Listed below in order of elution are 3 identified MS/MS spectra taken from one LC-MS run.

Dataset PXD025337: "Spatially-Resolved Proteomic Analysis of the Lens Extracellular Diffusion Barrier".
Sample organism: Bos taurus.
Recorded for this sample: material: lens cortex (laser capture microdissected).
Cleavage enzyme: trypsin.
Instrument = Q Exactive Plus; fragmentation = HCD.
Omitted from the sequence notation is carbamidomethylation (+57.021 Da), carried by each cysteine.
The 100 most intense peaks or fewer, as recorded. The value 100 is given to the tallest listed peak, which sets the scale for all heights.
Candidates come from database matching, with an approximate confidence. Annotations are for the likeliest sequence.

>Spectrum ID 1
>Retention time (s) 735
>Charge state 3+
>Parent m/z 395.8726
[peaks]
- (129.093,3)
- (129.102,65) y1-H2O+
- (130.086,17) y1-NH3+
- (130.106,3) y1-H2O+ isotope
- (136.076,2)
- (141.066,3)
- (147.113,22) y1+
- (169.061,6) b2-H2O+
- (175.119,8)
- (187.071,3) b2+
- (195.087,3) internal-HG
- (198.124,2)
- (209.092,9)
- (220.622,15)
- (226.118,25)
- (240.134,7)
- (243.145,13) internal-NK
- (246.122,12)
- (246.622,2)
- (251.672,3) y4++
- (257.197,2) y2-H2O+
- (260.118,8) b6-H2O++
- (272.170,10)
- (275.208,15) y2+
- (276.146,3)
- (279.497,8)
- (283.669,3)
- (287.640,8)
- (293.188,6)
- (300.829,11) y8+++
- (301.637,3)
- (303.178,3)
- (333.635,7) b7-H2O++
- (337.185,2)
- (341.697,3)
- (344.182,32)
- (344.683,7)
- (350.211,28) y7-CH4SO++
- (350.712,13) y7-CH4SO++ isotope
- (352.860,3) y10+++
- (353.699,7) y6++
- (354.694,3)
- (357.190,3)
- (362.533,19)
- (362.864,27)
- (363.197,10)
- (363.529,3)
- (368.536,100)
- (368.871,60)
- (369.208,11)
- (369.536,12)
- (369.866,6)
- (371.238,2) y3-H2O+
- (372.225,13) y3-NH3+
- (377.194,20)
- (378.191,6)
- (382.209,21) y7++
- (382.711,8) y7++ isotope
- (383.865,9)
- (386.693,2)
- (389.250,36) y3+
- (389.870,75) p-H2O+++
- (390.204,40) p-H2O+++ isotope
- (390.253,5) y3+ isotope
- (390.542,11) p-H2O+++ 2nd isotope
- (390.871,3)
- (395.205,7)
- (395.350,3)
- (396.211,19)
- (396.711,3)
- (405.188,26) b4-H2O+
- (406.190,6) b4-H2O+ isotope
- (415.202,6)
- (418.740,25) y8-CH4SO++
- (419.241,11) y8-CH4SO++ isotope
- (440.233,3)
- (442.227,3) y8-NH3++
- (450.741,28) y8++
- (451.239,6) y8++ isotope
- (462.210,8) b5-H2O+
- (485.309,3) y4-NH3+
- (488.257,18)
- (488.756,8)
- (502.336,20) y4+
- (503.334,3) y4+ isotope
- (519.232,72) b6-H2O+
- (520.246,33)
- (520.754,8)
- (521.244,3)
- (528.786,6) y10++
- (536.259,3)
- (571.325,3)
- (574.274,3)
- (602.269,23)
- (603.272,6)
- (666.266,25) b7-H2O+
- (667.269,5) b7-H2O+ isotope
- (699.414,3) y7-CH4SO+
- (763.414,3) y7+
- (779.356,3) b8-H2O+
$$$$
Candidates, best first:
  EGVHGGM(+15.99)INKK | 0.99
Mods: oxidation on M7; Residues the ladder does not order: G6-M7

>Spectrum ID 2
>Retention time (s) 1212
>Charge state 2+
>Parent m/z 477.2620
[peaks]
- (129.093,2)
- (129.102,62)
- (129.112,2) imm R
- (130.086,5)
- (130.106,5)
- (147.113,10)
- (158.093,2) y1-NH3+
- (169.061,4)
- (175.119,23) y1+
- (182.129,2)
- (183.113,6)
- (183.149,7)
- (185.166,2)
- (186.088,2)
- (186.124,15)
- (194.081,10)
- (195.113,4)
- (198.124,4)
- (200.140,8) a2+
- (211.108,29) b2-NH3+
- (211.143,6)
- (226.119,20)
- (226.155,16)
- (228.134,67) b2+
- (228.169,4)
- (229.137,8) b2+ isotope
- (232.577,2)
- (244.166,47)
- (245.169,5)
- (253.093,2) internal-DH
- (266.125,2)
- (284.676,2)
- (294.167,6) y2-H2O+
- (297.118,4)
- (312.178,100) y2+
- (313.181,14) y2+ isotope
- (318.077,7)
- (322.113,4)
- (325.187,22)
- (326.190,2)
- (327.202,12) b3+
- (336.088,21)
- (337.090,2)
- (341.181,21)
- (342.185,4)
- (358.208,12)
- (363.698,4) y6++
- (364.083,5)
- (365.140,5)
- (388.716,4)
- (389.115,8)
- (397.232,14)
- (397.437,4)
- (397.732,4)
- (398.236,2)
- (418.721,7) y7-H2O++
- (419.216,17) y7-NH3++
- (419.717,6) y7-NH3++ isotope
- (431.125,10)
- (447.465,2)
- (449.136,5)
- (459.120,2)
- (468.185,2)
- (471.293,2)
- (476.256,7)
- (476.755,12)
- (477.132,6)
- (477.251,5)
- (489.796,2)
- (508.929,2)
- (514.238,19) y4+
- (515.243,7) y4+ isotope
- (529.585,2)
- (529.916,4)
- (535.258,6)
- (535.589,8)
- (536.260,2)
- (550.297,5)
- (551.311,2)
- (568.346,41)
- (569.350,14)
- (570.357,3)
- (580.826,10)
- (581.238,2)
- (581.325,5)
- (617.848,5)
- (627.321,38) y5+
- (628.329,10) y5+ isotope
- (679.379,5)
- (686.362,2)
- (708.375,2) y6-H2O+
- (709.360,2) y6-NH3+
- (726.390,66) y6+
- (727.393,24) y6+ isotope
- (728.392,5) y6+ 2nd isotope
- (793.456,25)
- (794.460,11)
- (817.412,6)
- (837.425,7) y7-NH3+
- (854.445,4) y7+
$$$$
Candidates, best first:
  VQVLSDHR | 0.99
Mods: none; Protein match: Galectin (GRIFIN, E1BEM8); Residues the ladder does not order: S5-D6

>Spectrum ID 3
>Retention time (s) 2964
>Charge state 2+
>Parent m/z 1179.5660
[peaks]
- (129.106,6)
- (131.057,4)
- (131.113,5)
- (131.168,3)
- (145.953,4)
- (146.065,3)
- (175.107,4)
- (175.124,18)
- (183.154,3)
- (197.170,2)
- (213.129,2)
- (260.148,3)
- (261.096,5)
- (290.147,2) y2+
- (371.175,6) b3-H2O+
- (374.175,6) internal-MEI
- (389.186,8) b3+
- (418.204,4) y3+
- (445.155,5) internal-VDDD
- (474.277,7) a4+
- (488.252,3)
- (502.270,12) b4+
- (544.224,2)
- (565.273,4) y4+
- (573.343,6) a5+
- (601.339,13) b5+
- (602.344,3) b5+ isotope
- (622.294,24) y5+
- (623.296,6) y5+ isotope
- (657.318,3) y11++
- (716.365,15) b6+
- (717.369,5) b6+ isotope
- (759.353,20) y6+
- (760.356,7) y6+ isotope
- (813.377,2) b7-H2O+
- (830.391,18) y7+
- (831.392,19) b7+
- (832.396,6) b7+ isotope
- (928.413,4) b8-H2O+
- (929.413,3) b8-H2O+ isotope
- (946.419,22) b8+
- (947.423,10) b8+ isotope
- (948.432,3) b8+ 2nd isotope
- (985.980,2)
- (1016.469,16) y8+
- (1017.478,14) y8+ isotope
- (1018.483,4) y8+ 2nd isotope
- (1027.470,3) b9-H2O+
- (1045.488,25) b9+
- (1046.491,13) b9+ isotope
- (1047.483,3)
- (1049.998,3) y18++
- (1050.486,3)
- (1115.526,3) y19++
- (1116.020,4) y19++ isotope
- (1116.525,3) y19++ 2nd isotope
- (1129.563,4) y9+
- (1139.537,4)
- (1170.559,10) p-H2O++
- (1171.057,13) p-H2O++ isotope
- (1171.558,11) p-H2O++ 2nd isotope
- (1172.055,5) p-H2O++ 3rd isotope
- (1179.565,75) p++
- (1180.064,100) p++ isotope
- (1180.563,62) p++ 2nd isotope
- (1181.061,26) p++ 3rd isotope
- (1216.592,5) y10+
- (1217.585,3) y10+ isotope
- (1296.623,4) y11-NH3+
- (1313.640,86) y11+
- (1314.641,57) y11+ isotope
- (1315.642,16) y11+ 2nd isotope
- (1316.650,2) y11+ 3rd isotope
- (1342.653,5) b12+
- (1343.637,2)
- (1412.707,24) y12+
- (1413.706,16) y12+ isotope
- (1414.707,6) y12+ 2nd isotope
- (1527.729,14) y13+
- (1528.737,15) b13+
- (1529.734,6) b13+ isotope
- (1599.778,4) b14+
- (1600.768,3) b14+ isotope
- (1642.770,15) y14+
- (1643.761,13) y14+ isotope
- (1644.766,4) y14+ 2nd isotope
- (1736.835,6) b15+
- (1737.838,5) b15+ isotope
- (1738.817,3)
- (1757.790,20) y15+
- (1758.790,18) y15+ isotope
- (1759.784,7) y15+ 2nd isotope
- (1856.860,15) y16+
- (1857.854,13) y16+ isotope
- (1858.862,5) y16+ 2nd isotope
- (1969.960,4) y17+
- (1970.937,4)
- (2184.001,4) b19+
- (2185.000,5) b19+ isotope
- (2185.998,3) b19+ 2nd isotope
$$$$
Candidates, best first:
  KMEIVDDDVPSLWAHGFQDR | 0.99
Mods: none; Protein match: Beta-crystallin B3 (CRYBB3, P19141); Residues the ladder does not order: none